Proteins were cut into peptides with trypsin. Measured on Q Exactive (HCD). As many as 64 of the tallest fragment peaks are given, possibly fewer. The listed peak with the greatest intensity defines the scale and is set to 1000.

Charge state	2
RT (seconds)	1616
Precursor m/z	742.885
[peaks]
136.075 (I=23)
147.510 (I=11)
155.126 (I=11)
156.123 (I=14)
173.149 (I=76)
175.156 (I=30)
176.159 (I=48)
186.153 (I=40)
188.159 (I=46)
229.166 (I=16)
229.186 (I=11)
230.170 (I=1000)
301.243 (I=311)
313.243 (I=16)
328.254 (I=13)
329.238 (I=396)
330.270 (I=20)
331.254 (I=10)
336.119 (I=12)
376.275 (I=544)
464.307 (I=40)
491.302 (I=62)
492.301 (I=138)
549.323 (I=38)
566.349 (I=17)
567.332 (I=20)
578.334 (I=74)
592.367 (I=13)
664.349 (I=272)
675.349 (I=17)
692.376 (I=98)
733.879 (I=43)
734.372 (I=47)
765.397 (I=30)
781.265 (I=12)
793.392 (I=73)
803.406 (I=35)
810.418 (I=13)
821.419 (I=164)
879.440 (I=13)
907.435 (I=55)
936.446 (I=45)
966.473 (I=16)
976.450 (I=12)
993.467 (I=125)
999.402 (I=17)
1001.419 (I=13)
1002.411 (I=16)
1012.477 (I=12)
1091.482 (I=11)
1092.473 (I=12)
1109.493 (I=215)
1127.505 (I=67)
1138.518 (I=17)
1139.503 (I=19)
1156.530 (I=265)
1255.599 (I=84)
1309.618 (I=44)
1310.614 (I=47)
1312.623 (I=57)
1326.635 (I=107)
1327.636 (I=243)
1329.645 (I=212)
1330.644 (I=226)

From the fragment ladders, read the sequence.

A precursor at m/z 742.885 with charge 2+ means a neutral mass of 1483.755 Da.

Take water plus a proton (19.018) as the start and read the y series from the C-terminus:
y1 376.275: +357.257 = K(+229.16)
y2 491.302: +115.027 = D
y3 578.334: +87.032 = S
y4 692.376: +114.042 = N
y5 821.419: +129.043 = E
y6 936.446: +115.027 = D
y7 993.467: +57.021 = G
y8 1156.530: +163.063 = Y
Whole peptide (MH+) minus the last y ion: 328.23 = V with the terminal +229.16

We read the b series from the N-terminus, starting from a proton (1.007):
b1 329.238: +328.231 = V with the terminal +229.16
b2 492.301: +163.063 = Y
b3 549.323: +57.022 = G
b4 664.349: +115.026 = D
b5 793.392: +129.043 = E
b6 907.435: +114.043 = N
b8 1109.493: +202.058 = a gap that could be A + M, or D + S
Mass difference, last b ion to MH+ minus H2O: 357.26 = K(+229.16)

Peptide: [+229.1629]-VYGDENSDK[+229.1629] | calculated mass: 1483.756 Da.

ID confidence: almost certain, 99%
Peak labels:
imm Y: 136.075
tag ion: 230.170
a1: 301.243
b1: 329.238
int(YGD): 336.119
y1: 376.275
a2: 464.307
y2: 491.302
b2: 492.301
b3: 549.323
y3: 578.334
b4: 664.349
y4-NH3: 675.349
y4: 692.376
precursor-H2O^2+: 733.879
precursor-NH3^2+: 734.372
a5: 765.397
b5: 793.392
y5-H2O: 803.406
y5: 821.419
a6: 879.440
b6: 907.435
y6: 936.446
b7-H2O: 976.450
y7: 993.467
b8-H2O: 1091.482
b8-NH3: 1092.473
b8: 1109.493
y8-H2O: 1138.518
y8-NH3: 1139.503
y8: 1156.530